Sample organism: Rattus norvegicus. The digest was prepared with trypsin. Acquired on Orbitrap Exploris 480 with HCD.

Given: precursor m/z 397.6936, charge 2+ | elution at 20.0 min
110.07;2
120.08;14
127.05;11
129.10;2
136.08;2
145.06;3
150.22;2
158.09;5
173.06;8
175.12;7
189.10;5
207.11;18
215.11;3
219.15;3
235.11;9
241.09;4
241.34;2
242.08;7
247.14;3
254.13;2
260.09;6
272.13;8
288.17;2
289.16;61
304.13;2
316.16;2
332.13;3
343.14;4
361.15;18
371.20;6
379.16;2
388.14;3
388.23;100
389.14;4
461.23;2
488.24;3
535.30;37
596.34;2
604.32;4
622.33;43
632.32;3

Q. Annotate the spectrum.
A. Imm-F 120.08; a2 145.06; y1-NH3 158.09; b2 173.06; y1 175.12; internal-SF-CO 207.11; y2-NH3 215.11; internal-FV-CO 219.15; internal-SF 235.11; b3-H2O 242.08; internal-FV 247.14; b3 260.09; y3-NH3 272.13; y3 289.16; y4-NH3 371.20; y4 388.23; b4-H2O 389.14; y5 535.30; y6-H2O 604.32; y6 622.33

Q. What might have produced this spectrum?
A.
1) GDSFVGGR, almost certain

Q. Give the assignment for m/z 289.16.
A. At m/z 289.16: y3, corresponding to the last 3 residues (GGR), charge 1+.

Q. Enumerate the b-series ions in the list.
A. b2 and b3.